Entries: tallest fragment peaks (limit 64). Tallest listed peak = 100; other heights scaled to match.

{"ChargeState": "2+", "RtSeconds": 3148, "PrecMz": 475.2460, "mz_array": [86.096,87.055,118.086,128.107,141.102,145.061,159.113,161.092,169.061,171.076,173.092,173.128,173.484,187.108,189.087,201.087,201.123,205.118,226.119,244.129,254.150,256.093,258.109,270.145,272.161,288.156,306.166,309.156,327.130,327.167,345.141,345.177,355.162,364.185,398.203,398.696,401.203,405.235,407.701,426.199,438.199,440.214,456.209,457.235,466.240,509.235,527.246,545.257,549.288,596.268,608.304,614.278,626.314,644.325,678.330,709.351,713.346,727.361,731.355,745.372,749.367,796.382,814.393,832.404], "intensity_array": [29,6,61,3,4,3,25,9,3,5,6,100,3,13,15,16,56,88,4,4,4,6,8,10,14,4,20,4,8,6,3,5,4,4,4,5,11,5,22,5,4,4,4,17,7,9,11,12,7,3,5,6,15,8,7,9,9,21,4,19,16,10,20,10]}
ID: SLAEGSVTSV
Match probability: 99%
Elemental formula: C39H68N10O17; Theoretical neutral mass: 948.4764 Da; Error: +1.1 ppm; Explained intensity: 76%; Backbone bonds with an ion: 7 of 9; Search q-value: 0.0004; Protein match: X-ray repair cross-complementing protein 5 (XRCC5, P13010); Residues: 580-589; Protein's organism: Homo sapiens; Observed mass: 948.477 Da; Order not fixed by the main ion series: S1-L2, G5-S6
Fragment ions: {"y1": 118.09, "y2": 205.12, "y3": 306.17, "y4": 405.24, "y6": 549.29, "y7": 678.33, "y8": 749.37, "b2": 201.12, "b3": 272.16, "b4": 401.20, "b6": 545.26, "b7": 644.33, "b8": 745.37, "b9": 832.40, "y2-H2O": 187.11, "y3-H2O": 288.16, "y8-H2O": 731.36, "b3-H2O": 254.15, "b5-H2O": 440.21, "b6-H2O": 527.25, "b7-H2O": 626.31, "b8-H2O": 727.36, "b9-H2O": 814.39, "a2": 173.13, "prec-H2O^2+": 466.24, "internal-GS": 145.06, "internal-TS-CO": 161.09, "internal-TS-H2O": 171.08, "internal-AE-CO": 173.09, "internal-TS": 189.09, "internal-AE": 201.09, "internal-GSV-H2O": 226.12, "internal-GSV": 244.13, "internal-AEG": 258.11, "internal-AEGS": 345.14, "internal-GSVT": 345.18, "immonium L/I": 86.10}

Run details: Species of origin: Homo sapiens. The sample: run type: fraction series; strain: SK-N-MC expressing HLA-A*02:01; material: cells; health: Ewing sarcoma; treatment: interferon gamma; dose: 100 IU/mL; time: 24 h; extract: HLA class I peptides (bb7.2 immunoprecipitation); fraction: 1. Note that the peptides were measured with no protease digestion. Precursors were fragmented using HCD; instrument: Orbitrap Fusion.